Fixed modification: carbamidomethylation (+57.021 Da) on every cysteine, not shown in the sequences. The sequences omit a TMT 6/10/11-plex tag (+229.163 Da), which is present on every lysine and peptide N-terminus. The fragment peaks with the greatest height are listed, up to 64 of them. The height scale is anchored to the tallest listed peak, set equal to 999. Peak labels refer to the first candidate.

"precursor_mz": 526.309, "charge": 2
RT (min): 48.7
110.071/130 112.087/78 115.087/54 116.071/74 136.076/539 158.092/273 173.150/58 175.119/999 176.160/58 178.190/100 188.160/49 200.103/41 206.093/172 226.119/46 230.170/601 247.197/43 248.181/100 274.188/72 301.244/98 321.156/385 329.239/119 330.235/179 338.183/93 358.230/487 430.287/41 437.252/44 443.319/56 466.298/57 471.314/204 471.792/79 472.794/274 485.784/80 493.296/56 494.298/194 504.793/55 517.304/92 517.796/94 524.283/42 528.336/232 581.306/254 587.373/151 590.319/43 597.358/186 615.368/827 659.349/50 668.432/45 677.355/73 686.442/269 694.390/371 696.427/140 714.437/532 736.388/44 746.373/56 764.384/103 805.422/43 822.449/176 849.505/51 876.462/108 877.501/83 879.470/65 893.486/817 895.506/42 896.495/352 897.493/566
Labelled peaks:
112.087	imm R-NH3
136.076	imm Y
158.092	y1-NH3
175.119	y1
230.170	tag ion
321.156	y2-NH3
330.235	a1
338.183	y2
358.230	b1
437.252	y3
443.319	a2
471.314	b2
517.304	prec-H2O(2+)
517.796	prec-NH3(2+)
524.283	y4
528.336	b3
581.306	y5
587.373	a4
597.358	b4-H2O
615.368	b4
686.442	a5
694.390	y6
696.427	b5-H2O
714.437	b5
849.505	a6
877.501	b6
Likeliest peptide: QIGSVYR
Probability: 0.99
PTMs: only the fixed ones
Formula: C44[13C]4H79N12[15N]O13
Monoisotopic mass: 1050.6025 Da
Explained intensity: 61%
Backbone bonds with an ion: 6 of 6
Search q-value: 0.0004
Taxon: Homo sapiens
Measured neutral mass: 1050.603 Da
Order taken from the database: none

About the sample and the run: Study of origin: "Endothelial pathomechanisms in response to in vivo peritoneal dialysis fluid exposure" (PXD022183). Species: Homo sapiens. For digestion, trypsin was used. The mass spectrometer used was Q Exactive, with HCD as the fragmentation method.